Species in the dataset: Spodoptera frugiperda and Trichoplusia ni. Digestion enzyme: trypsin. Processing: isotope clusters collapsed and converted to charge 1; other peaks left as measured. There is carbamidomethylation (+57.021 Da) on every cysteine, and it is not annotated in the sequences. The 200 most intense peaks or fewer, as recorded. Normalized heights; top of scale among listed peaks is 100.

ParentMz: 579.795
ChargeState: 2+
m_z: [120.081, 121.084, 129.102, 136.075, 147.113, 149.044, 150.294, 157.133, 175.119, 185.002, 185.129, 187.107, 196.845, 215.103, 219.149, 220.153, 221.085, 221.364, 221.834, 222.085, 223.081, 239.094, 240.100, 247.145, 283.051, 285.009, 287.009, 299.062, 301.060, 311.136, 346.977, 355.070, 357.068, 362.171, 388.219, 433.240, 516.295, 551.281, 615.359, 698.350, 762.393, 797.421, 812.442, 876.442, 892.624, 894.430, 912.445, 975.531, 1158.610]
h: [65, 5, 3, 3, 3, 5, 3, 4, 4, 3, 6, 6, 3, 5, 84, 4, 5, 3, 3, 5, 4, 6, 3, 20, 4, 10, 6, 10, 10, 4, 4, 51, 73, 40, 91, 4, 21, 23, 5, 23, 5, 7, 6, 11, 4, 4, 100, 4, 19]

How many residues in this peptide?
10 residues.

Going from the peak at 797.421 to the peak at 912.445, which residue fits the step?
That is a gap of 115.024, so it matches aspartate (D) (residue mass 115.027).

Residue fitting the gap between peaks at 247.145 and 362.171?
Observed 115.026, residue mass 115.027, matched to aspartate (D).

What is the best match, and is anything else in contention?
1. FVDVFYPGSK | high

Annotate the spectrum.
y1	147.113
y4	388.219
y5	551.281
y6	698.350
y7	797.421
y8	912.445
b2	247.145
b3	362.171
y1-H2O	129.102
y8-H2O	894.430
a2	219.149
internal-VD-CO	187.107
internal-VD	215.103
immonium F	120.081
immonium Y	136.075
immonium F isotope	121.084
a2 isotope	220.153

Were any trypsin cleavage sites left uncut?
Missed sites: 0.

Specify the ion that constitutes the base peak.
mz=912.445; ion=y8; description=the last 8 residues (DVFYPGSK), charge 1+